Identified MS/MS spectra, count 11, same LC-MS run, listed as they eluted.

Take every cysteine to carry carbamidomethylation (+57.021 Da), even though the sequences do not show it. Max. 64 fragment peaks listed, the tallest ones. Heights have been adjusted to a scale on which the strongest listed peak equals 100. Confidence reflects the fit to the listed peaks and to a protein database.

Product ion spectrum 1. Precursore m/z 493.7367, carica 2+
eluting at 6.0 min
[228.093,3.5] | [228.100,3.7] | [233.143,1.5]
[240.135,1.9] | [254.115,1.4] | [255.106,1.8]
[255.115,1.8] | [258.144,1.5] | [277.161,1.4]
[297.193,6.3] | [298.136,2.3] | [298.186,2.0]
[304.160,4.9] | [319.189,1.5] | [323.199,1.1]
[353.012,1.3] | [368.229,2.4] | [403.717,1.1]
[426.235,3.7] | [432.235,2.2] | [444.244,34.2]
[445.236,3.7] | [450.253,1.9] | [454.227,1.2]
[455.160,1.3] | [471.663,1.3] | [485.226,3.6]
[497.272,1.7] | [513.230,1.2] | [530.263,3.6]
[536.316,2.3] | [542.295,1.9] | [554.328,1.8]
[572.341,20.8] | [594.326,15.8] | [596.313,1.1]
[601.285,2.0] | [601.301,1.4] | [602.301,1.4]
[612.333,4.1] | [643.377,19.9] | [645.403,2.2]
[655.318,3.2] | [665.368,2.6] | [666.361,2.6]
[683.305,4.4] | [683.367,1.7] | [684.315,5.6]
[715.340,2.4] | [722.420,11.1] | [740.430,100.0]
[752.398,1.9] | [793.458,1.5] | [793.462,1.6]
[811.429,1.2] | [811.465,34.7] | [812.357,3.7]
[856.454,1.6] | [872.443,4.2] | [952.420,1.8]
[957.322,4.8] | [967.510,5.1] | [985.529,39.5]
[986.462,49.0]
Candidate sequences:
* DRNAPEER	fairly high
Peaks accounted for:
- b2-NH3, 255.106
- y2, 304.160
- precursor-NH3++, 485.226
- y4-NH3, 513.230
- y4, 530.263
- y5, 601.301
- a6, 655.318
- b6, 683.305
- y6, 715.340
- b7, 812.357
Looks chimeric with: SSAPAKPAEK/2 at m/z 493.27, with y4 444.244, b6 542.295, y5 572.341, y6 643.377, y7 740.430, y8 811.465

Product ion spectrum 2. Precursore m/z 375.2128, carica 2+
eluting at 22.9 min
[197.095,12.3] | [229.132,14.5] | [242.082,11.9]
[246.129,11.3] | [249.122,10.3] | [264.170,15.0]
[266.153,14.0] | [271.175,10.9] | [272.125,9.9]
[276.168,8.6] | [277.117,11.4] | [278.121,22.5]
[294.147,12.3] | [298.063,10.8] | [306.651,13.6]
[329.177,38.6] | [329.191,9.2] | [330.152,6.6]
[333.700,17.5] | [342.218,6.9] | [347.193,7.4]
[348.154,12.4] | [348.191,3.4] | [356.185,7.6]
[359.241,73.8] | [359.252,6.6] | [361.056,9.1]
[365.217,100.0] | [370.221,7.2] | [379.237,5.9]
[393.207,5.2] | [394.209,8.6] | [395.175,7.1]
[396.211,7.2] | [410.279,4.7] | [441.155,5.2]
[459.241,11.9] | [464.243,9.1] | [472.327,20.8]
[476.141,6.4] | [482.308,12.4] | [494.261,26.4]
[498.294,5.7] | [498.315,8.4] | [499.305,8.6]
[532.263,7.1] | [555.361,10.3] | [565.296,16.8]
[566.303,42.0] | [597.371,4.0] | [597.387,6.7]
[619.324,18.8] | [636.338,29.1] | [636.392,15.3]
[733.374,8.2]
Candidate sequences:
* LAAFEAK	fairly high
Peaks accounted for:
- y3-H2O, 329.177
- y3, 347.193
- y4, 494.261
- y5, 565.296
- y6, 636.338

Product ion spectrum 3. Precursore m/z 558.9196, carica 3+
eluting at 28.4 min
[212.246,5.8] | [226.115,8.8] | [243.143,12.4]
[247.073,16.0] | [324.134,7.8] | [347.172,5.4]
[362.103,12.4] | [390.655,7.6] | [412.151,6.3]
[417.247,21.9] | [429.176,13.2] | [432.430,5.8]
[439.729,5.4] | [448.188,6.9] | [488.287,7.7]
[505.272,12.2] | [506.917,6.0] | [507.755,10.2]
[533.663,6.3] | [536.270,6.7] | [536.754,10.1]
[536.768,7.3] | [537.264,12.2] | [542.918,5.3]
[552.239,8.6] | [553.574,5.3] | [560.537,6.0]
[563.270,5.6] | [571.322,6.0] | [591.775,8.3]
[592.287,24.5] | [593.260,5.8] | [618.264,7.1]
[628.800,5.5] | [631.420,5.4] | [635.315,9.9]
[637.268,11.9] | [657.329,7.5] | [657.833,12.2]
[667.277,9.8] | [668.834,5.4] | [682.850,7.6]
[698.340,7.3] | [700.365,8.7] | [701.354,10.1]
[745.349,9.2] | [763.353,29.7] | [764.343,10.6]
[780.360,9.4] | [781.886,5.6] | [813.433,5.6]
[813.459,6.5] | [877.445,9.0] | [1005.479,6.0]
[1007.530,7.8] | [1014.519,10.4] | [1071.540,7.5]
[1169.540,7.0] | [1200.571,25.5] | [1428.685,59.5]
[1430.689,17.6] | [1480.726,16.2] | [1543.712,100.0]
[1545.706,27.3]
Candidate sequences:
* MDDIEGHLEM(+15.99)AGVNK	high
Peaks accounted for:
- b2, 247.073
- EGH internal, 324.134
- b3, 362.103
- b7-H2O++, 390.655
- y4, 417.247
- y5, 488.287
- y9++, 507.755
- y10++, 536.270
- y10++ isotope, 536.768
- y6-CH4SO, 571.322
- y11-H2O++, 591.775
- y6, 635.315
- y12++, 657.329
- y7-CH4SO, 700.365
- y14-H2O++, 763.353
- y8, 877.445
- y10-CH4SO, 1007.530
- y9, 1014.519
- y10, 1071.540
- y11, 1200.571
- y13, 1428.685
- y14, 1543.712

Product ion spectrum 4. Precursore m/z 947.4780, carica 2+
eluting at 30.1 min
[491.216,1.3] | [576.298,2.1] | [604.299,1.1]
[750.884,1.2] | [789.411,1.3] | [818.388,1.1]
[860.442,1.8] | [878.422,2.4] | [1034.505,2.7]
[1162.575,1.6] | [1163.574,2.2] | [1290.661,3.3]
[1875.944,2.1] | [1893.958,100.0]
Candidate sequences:
* VFEDLKGAGVSTTEGEVR	fairly high
Peaks accounted for:
- b4, 491.216
- a5, 576.298
- b5, 604.299
- y15-H2O++, 750.884
- b7, 789.411
- b8, 860.442
- y8, 878.422
- y10, 1034.505
- y12, 1162.575
- y12 isotope, 1163.574
- y13, 1290.661
- precursor, 1893.958

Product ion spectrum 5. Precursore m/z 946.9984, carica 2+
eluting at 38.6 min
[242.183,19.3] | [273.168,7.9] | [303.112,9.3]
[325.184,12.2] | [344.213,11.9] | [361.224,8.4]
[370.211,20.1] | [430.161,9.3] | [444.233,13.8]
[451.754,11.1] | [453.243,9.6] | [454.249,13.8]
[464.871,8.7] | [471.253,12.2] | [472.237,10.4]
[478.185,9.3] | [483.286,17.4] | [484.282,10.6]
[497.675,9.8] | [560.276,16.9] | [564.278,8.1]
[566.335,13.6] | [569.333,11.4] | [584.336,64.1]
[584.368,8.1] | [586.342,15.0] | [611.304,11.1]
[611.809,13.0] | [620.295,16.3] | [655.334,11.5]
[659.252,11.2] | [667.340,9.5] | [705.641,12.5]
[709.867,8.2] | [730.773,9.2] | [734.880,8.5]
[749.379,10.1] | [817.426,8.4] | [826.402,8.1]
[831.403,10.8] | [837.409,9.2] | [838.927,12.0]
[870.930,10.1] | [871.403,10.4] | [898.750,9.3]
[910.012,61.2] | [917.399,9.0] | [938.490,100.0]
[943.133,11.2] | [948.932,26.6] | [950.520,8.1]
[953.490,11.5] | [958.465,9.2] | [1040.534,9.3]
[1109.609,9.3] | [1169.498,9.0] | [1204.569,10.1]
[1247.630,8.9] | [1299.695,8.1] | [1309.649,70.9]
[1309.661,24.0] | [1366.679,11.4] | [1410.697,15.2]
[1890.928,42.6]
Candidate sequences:
* LQQLTPTLQFYSSNPR	fairly high
Peaks accounted for:
- b3, 370.211
- QQLT internal, 471.253
- b4, 483.286
- y5, 560.276
- b5-H2O, 566.335
- b5, 584.336
- y11++, 655.334
- y14-H2O++, 817.426
- precursor-NH3++, 938.490
- y11, 1309.649
- y12, 1410.697

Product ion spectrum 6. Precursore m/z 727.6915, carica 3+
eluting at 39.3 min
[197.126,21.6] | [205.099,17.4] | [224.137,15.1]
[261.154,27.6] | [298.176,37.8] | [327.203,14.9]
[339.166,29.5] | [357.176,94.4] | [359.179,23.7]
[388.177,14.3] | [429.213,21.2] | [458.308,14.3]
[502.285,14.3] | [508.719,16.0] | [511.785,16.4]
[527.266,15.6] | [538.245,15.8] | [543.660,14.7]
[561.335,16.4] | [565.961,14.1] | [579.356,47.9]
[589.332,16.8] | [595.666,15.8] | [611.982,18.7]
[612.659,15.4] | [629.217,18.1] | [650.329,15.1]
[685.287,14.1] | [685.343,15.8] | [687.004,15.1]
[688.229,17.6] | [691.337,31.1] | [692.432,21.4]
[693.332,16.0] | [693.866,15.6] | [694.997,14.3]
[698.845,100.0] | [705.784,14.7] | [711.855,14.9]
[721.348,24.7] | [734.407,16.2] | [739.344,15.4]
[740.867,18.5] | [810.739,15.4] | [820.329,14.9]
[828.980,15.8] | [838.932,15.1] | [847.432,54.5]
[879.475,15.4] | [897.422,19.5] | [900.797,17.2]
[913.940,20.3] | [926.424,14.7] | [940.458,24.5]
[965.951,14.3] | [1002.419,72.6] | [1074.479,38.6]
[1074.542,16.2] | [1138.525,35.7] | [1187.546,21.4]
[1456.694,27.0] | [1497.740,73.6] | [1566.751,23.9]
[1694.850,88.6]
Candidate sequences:
* ELNMPVTPLALNCGSHWNK	fairly high
Peaks accounted for:
- y2, 261.154
- PVT internal, 298.176
- b3-H2O, 339.166
- b3, 357.176
- PVTPLA internal, 579.356
- y11++, 650.329
- y12++, 698.845
- y13-NH3++, 740.867
- y15++, 847.432
- y8, 1002.419
- y13, 1497.740

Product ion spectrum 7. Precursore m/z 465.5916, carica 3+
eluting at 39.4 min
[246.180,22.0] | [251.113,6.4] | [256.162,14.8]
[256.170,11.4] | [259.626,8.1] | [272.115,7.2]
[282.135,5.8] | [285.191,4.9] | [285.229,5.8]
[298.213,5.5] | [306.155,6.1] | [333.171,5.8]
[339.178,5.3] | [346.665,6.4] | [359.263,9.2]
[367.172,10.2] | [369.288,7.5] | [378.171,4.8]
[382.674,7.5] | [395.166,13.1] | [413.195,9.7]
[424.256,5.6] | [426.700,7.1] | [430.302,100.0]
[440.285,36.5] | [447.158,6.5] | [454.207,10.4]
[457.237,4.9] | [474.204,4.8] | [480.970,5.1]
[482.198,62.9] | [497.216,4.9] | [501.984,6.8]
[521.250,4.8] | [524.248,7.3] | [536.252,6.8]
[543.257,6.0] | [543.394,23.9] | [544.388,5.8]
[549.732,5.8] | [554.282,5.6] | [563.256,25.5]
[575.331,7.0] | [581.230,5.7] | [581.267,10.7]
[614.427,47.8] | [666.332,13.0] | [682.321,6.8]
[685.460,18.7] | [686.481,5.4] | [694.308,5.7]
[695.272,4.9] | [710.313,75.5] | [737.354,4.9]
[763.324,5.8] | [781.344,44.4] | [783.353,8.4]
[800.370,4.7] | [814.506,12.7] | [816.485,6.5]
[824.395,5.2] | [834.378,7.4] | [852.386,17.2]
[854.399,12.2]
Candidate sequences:
* DAAHSVEAAIALVK	high
Peaks accounted for:
- y2, 246.180
- b6-H2O++, 282.135
- IAL internal, 298.213
- y3, 359.263
- a4, 367.172
- b4, 395.166
- b9++, 426.700
- y4, 430.302
- a5, 454.207
- b5, 482.198
- y5, 543.394
- b6-H2O, 563.256
- b6, 581.267
- y6, 614.427
- y7, 685.460
- b7, 710.313
- b8-H2O, 763.324
- b8, 781.344
- y8, 814.506
- b9-H2O, 834.378
- b9, 852.386

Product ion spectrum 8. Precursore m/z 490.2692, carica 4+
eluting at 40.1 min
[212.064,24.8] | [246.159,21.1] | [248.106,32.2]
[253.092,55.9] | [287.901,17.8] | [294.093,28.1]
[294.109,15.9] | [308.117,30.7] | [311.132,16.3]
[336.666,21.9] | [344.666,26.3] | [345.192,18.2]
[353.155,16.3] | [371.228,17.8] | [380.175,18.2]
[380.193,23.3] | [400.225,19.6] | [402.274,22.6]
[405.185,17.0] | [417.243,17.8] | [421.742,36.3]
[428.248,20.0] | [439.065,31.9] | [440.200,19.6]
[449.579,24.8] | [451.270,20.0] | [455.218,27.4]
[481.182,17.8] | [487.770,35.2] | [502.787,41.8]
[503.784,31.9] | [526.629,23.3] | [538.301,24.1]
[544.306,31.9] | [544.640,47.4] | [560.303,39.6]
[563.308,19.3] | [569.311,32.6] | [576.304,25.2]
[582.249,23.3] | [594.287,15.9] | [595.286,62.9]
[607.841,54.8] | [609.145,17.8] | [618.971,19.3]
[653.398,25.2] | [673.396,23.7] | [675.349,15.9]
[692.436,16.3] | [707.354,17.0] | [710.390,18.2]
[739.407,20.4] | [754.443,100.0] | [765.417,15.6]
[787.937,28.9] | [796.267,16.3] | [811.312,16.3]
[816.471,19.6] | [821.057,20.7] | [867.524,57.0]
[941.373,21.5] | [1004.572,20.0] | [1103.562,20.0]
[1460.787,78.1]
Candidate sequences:
* NNVGLDLLDHLTHNVKR	fairly high
Peaks accounted for:
- b2-NH3, 212.064
- b3-NH3, 311.132
- THN internal, 353.155
- y8++, 502.787
- y14+++, 544.306
- y14+++ isotope, 544.640
- y9++, 560.303
- b6-H2O, 595.286
- y10-H2O++, 607.841
- y11++, 673.396
- y6, 754.443
- y7, 867.524
- y8, 1004.572
- y12, 1460.787

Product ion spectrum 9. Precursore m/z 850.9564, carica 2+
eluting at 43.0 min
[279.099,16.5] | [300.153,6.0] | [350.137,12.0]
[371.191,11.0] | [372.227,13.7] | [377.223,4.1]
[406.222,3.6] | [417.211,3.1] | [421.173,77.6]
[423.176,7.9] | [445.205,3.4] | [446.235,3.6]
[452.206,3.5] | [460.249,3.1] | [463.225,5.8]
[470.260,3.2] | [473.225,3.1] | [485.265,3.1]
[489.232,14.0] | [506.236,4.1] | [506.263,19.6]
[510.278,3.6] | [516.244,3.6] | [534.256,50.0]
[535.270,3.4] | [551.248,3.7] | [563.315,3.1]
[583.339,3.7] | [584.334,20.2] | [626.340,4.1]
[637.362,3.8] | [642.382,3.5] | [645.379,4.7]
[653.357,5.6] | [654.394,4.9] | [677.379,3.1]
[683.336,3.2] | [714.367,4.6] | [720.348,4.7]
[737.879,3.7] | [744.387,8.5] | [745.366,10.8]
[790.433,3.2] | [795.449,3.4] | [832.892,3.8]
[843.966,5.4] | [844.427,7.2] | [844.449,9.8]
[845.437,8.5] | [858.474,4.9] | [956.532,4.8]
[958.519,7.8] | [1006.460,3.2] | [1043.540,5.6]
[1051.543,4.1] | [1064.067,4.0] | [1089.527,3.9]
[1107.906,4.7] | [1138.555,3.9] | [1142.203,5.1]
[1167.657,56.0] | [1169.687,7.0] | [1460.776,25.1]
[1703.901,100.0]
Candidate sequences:
* AAYDIPLIVNMQPAGK	fairly high
Peaks accounted for:
- AYD internal, 350.137
- y4, 372.227
- b4, 421.173
- YDIP internal, 489.232
- a5, 506.263
- b5-H2O, 516.244
- b5, 534.256
- y11++, 584.334
- b7, 744.387
- y7, 745.366
- y8, 844.427
- b9, 956.532
- y11, 1167.657

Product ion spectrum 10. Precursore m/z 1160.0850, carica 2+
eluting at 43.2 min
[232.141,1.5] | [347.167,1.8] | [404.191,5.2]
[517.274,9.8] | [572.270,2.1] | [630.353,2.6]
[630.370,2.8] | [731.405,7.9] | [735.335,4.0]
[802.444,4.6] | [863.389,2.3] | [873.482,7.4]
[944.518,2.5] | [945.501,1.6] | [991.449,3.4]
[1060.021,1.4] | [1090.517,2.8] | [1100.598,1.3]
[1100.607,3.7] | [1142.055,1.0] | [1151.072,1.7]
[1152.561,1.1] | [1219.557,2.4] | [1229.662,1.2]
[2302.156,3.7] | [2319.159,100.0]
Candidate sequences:
* SLEQNYQQVEGVAAATILGDGR	high
Peaks accounted for:
- y2, 232.141
- y3, 347.167
- y4, 404.191
- y5, 517.274
- b5, 572.270
- y6, 630.353
- y7, 731.405
- b6, 735.335
- y8, 802.444
- b7, 863.389
- y9, 873.482
- y10, 944.518
- b8, 991.449
- y20++, 1060.021
- b9, 1090.517
- y12, 1100.607
- precursor-H2O++, 1151.072
- b10, 1219.557
- y13, 1229.662
- precursor, 2319.159

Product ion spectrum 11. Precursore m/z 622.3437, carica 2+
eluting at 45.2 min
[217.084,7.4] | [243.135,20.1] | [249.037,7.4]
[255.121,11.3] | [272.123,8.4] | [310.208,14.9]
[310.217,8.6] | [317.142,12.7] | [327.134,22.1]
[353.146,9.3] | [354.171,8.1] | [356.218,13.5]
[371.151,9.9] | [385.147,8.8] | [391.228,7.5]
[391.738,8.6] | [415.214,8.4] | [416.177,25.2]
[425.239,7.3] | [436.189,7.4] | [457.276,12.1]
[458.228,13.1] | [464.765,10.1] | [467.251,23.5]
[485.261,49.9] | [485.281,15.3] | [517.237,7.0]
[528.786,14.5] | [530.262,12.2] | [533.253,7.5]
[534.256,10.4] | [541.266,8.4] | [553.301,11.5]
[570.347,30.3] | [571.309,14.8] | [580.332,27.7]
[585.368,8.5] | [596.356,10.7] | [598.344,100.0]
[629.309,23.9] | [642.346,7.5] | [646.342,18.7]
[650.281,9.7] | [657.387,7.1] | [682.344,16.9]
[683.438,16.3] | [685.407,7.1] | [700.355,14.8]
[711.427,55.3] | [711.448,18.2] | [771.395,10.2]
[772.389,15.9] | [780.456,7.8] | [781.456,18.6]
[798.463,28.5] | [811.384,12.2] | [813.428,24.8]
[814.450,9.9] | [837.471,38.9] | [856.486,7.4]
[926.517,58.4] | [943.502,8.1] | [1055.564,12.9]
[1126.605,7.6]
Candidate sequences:
* ELIEIISGAEAV	high
Peaks accounted for:
- b2, 243.135
- AEA internal, 272.123
- b3, 356.218
- b4-H2O, 467.251
- b4, 485.261
- y6, 533.253
- a5, 570.347
- b5-H2O, 580.332
- b5, 598.344
- y7, 646.342
- a6, 683.438
- b6, 711.427
- b7-H2O, 780.456
- b7, 798.463
- b8-H2O, 837.471
- b9, 926.517
- b10, 1055.564
- b11, 1126.605

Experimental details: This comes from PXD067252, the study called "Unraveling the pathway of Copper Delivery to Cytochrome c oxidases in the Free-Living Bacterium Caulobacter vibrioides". The sample is from Caulobacter vibrioides NA1000. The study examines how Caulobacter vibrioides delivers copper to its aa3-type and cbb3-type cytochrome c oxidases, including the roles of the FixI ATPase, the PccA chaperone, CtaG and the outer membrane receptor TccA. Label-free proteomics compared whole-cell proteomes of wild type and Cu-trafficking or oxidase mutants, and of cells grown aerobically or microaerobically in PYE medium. Conditions of this sample: strain: NA1000; material: whole cells. Protein cleavage by trypsin. The instrument was timsTOF Pro.